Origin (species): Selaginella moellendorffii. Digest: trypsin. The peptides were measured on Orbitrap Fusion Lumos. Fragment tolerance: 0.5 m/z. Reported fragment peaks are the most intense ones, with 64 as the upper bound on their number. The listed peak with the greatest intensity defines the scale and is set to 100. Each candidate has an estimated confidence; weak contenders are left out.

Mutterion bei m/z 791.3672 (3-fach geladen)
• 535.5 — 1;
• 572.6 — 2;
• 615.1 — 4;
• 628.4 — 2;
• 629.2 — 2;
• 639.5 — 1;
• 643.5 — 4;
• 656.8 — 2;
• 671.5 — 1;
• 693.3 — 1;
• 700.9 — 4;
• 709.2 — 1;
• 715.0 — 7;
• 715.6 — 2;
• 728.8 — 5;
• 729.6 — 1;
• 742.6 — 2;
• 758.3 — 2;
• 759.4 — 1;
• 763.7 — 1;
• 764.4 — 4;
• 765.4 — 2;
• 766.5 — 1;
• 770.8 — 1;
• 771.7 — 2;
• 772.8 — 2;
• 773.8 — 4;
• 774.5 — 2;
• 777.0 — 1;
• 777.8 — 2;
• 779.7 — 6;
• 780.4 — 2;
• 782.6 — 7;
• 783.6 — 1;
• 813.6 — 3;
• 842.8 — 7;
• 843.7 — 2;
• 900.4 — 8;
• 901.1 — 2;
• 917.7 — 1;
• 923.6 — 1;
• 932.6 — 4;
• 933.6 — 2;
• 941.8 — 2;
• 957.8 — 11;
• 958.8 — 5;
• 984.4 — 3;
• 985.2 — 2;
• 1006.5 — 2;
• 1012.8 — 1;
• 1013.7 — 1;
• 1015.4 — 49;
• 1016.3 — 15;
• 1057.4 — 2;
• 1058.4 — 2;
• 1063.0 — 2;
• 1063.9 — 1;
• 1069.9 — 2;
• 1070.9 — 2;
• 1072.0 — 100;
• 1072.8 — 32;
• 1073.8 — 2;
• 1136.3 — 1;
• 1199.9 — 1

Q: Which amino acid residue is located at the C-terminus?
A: That is lysine (K).

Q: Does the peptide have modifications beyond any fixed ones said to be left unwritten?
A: The answer is no.

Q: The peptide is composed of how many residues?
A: Length: 21 residues.

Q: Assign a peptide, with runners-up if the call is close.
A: TEIDDDLDAESVHPGQQVFEK - 0.99

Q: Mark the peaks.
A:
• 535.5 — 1 none;
• 572.6 — 2 none;
• 615.1 — 4 none;
• 628.4 — 2 y11++;
• 629.2 — 2 none;
• 639.5 — 1 none;
• 643.5 — 4 none;
• 656.8 — 2 none;
• 671.5 — 1 none;
• 693.3 — 1 none;
• 700.9 — 4 none;
• 709.2 — 1 none;
• 715.0 — 7 none;
• 715.6 — 2 none;
• 728.8 — 5 none;
• 729.6 — 1 none;
• 742.6 — 2 none;
• 758.3 — 2 none;
• 759.4 — 1 none;
• 763.7 — 1 none;
• 764.4 — 4 none;
• 765.4 — 2 none;
• 766.5 — 1 none;
• 770.8 — 1 none;
• 771.7 — 2 none;
• 772.8 — 2 none;
• 773.8 — 4 none;
• 774.5 — 2 none;
• 777.0 — 1 none;
• 777.8 — 2 none;
• 779.7 — 6 none;
• 780.4 — 2 none;
• 782.6 — 7 none;
• 783.6 — 1 none;
• 813.6 — 3 none;
• 842.8 — 7 none;
• 843.7 — 2 none;
• 900.4 — 8 none;
• 901.1 — 2 none;
• 917.7 — 1 none;
• 923.6 — 1 none;
• 932.6 — 4 y8;
• 933.6 — 2 y8 isotope;
• 941.8 — 2 none;
• 957.8 — 11 y17++;
• 958.8 — 5 none;
• 984.4 — 3 none;
• 985.2 — 2 none;
• 1006.5 — 2 none;
• 1012.8 — 1 none;
• 1013.7 — 1 none;
• 1015.4 — 49 y18++;
• 1016.3 — 15 none;
• 1057.4 — 2 none;
• 1058.4 — 2 none;
• 1063.0 — 2 none;
• 1063.9 — 1 none;
• 1069.9 — 2 none;
• 1070.9 — 2 none;
• 1072.0 — 100 y19++;
• 1072.8 — 32 none;
• 1073.8 — 2 none;
• 1136.3 — 1 none;
• 1199.9 — 1 none

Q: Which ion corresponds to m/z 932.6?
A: That's y8 at m/z 932.6, in other words the last 8 residues (PGQQVFEK), charge 1+.

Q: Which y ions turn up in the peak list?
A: y8, y11, y17, y18 and y19.

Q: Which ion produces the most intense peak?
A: Identity of m/z 1072.0: y19++ - the last 19 residues (IDDDLDAESVHPGQQVFEK), charge 2+.

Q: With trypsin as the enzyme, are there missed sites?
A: None.